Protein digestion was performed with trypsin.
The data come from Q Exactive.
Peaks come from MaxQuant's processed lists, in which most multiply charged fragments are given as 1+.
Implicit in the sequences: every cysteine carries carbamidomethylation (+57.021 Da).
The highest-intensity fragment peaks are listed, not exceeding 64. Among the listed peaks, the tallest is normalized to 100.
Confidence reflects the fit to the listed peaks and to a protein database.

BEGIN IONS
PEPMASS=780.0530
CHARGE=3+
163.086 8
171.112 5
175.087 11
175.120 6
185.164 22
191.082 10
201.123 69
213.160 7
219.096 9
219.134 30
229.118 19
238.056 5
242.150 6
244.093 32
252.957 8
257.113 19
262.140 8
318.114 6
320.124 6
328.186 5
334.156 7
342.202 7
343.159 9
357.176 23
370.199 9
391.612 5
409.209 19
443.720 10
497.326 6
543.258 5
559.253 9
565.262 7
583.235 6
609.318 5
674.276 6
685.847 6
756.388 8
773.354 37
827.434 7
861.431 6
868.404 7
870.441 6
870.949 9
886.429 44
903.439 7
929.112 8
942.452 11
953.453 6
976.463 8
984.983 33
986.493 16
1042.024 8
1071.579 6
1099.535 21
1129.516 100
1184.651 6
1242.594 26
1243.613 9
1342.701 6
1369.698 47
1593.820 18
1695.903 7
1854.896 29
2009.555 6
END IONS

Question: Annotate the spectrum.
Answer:
262.14 → y2 +DK
409.21 → y3 +F
609.32 → y5 +SL
756.39 → y6 +F
827.43 → y7 +A
942.45 → y8 +D
1369.70 → y12
870.44 → y15^2 +EQI
1854.90 → y16 +D
984.98 → y17^2 +N
257.11 → b2 +(+42.01)-VD
370.20 → b3 +L
1593.82 → y14-NH3
861.43 → y15-H2O^2
976.46 → y17-NH3^2
229.12 → a2
342.20 → a3
343.16 → internal-DLN
870.95 → y15^2 M+1

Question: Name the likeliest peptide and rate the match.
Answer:
1) (+42.01)-VDLNDEQIGELKDAFSLFDK: high, 99%

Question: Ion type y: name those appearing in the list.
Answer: y2, y3, y5, y6, y7, y8, y12, y15, y16 and y17.